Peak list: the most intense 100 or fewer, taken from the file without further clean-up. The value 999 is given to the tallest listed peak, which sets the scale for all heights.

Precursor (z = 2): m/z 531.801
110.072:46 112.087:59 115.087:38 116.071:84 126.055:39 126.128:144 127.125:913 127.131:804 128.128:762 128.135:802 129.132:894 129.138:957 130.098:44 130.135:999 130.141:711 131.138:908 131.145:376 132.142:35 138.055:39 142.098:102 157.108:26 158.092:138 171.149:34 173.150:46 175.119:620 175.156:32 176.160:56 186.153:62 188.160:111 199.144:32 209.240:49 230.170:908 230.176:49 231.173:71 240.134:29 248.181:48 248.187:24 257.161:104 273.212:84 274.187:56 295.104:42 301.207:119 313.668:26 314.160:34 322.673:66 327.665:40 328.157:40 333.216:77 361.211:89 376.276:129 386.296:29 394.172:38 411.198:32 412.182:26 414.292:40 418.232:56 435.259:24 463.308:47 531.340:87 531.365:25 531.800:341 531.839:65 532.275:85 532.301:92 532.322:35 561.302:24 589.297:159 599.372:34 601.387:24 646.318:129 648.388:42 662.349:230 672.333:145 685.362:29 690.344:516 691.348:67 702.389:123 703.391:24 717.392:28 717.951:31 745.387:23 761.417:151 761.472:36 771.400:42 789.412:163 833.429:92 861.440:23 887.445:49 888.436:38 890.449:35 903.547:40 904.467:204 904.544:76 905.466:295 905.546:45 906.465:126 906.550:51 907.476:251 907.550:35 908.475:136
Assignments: 112.09 = R-NH3 immonium, 126.13 = reporter, 127.13 = reporter, 127.13 = reporter, 128.13 = reporter, 128.14 = reporter, 129.13 = reporter, 129.14 = reporter, 130.14 = reporter, 130.14 = reporter, 131.14 = reporter, 131.15 = reporter, 132.14 = reporter iso1, 157.11 = y1-H2O, 158.09 = y1-NH3, 175.12 = y1, 230.17 = cleaved tag, 231.17 = cleaved tag iso1, 257.16 = y2-NH3, 274.19 = y2, 333.22 = a1, 361.21 = b1, 418.23 = b2, 531.80 = prec 2+, 532.30 = prec 2+ iso1, 561.30 = a4, 589.30 = b4, 662.35 = a5, 672.33 = b5-H2O, 685.36 = y7-NH3, 690.34 = b5, 691.35 = b5 iso1, 702.39 = y7, 703.39 = y7 iso1, 761.42 = a6, 771.40 = b6-H2O, 789.41 = b6
Peptide candidates: {"[TMT6plex]-MGNGTVVR": "very high, 99%"}
Elemental formula: C41[13C]4H80N13[15N]O13S
Explained intensity: 76%
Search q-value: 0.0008
Species: Homo sapiens
Stretches of unproven order: N3-G4

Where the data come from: organism=Homo sapiens. Peptides were generated by digestion with trypsin. MS/MS on Q Exactive HF, fragmentation by HCD.